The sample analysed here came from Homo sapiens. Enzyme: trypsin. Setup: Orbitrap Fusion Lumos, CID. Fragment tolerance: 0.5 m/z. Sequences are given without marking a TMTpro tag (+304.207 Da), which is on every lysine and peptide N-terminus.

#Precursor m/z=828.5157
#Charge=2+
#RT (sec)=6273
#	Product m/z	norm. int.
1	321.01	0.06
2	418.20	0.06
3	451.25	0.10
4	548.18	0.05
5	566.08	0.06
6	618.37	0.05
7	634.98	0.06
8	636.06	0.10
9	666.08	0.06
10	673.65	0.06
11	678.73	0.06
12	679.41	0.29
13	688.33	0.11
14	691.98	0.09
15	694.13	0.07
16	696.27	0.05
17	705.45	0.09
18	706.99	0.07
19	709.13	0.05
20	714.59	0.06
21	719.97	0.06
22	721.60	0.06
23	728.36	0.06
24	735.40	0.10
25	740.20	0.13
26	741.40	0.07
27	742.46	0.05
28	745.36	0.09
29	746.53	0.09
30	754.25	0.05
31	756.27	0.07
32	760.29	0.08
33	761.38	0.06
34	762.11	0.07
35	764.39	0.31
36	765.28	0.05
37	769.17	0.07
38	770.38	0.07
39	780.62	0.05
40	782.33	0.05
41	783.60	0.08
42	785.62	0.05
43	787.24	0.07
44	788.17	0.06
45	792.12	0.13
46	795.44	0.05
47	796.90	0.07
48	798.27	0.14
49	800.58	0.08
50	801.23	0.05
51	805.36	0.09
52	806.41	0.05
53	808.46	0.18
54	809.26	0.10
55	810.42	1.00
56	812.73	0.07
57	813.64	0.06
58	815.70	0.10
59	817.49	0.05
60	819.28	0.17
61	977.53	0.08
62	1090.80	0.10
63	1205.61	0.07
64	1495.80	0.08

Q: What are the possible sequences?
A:
1. IFAVEILDK	very high

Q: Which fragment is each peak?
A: {"451.25": "y1", "679.41": "y3", "418.20": "b1", "735.40": "b4", "977.53": "b6", "1090.80": "b7", "1205.61": "b8", "618.37": "b3-18", "819.28": "parent-18^2+"}

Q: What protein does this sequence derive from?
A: Tudor domain-containing protein 7 (TDRD7, Q8NHU6), residues 603 to 611.